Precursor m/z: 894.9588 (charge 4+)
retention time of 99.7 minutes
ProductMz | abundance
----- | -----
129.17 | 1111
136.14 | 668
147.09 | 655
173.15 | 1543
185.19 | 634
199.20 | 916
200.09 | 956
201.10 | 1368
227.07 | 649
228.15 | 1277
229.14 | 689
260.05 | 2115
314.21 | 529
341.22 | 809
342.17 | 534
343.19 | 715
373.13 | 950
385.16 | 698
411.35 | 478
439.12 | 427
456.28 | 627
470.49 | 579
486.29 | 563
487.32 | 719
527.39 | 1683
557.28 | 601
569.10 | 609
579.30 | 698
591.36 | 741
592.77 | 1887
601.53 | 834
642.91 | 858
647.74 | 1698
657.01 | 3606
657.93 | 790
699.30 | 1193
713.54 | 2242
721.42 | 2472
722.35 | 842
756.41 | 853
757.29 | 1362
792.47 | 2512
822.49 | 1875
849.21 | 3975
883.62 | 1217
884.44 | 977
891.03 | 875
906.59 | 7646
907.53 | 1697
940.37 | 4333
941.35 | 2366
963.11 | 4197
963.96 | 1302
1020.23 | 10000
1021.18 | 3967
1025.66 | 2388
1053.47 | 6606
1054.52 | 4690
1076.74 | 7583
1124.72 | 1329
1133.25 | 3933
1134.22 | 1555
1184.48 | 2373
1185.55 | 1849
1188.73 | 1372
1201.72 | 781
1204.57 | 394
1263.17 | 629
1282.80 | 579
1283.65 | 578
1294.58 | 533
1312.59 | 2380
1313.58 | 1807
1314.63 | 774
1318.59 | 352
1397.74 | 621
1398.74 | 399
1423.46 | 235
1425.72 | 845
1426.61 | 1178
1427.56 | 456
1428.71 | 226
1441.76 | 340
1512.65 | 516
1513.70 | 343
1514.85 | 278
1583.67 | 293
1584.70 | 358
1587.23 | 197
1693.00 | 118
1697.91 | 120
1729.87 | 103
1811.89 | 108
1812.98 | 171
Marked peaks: 147.09 (y1) | 173.15 (a2) | 200.09 (y2-H2O) | 201.10 (b2) | 385.16 (b4) | 487.32 (y4) | 527.39 (b10++) | 579.30 (b6) | 592.77 (b11++) | 657.01 (b12++) | 699.30 (y12++) | 713.54 (b13++) | 721.42 (y6) | 722.35 (y6 M+1) | 757.29 (y13++) | 792.47 (y14++ or y21-H2O+++) | 822.49 (y7) | 849.21 (y15++) | 883.62 (b16++) | 906.59 (y16++) | 940.37 (b9) | 941.35 (b9 M+1) | 963.11 (y17++) | 1020.23 (y18++) | 1053.47 (b10) | 1054.52 (b10 M+1) | 1076.74 (y19++) | 1133.25 (y20++) | 1184.48 (b11) | 1185.55 (b11 M+1) | 1294.58 (b12-H2O) | 1312.59 (b12) | 1397.74 (y12) | 1398.74 (y12 M+1) | 1425.72 (b13) | 1512.65 (y13) | 1513.70 (y13 M+1) | 1583.67 (y14) | 1584.70 (y14 M+1) | 1811.89 (y16)
Assignment: SLIAGHMTEIMQLLNLDLADDSLMETPHRIAK
Certainty: very high, 99%
Modifications: none; Cleavages seen: 19 of 31; Observed mass: 3575.806 Da; Stretches of unproven order: S1-L2, I3-A4, G5-H6, M7-E9, D21-E25, P27-H28, R29-A31

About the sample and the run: The digesting enzyme was trypsin. Spectra from Orbitrap Fusion, fragmentation method HCD. The fragment scans are low resolution (about ±0.5 m/z).